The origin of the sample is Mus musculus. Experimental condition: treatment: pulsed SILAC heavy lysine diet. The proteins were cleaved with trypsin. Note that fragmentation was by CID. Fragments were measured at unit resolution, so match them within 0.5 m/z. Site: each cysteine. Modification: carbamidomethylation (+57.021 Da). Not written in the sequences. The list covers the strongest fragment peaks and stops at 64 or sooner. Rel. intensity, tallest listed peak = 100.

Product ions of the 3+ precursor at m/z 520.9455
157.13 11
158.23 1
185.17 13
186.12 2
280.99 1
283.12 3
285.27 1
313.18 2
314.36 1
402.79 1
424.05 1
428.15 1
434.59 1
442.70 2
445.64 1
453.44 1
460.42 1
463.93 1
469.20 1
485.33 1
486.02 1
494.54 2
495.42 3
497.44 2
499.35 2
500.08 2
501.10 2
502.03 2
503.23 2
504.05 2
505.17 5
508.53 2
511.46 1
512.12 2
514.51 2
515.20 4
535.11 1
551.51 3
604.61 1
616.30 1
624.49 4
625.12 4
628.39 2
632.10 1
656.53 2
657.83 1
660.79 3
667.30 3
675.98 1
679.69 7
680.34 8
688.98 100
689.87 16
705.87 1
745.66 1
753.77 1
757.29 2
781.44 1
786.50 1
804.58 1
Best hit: AIGAFAAADSFDHK(+6)K(+6)
ID confidence: 65%
Fragment matches: 157.13: a2; 185.17: b2; 313.18: b4; 551.51: y10++; 625.12: y11++; 688.98: y13++